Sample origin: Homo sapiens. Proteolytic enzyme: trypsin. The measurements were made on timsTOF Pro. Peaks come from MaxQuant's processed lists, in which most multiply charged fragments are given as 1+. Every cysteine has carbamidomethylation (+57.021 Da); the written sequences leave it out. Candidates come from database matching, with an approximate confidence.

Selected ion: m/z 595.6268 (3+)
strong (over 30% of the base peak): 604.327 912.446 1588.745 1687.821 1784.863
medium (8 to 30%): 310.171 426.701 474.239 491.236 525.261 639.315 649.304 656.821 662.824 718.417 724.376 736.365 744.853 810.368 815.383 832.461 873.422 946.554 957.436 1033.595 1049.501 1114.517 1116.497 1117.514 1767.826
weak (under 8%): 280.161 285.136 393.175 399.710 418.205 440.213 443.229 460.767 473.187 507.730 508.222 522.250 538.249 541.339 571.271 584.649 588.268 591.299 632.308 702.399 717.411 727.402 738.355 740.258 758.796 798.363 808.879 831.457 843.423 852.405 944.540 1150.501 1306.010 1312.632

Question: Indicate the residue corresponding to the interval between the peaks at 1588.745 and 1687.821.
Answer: The observed gap, 99.076, agrees with the residue mass of valine (V), 99.068.

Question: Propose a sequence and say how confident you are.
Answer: PVTYQFHPNLDYYK
Match confidence: 0.99

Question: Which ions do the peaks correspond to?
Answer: y_2 = 310.171, y_4 = 588.268, y_6 = 815.383, y_7 = 912.446, y_8 = 1049.501, y_8(2+) = 525.261, y_10(2+) = 662.824, y_12 = 1588.745, y_13 = 1687.821, b_6 = 736.365, b_7 = 873.422, b_11 = 1312.632, b_11(2+) = 656.821, b_12(2+) = 738.355, y_6-NH3 = 798.363, b_3-H2O = 280.161, b_4-H2O = 443.229, parent = 1784.863, internal-FH = 285.136, internal-TYQ = 393.175, internal-PNLD = 440.213

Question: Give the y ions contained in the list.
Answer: y2, y4, y6, y7, y8, y10, y12 and y13.

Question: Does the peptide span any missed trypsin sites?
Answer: Zero.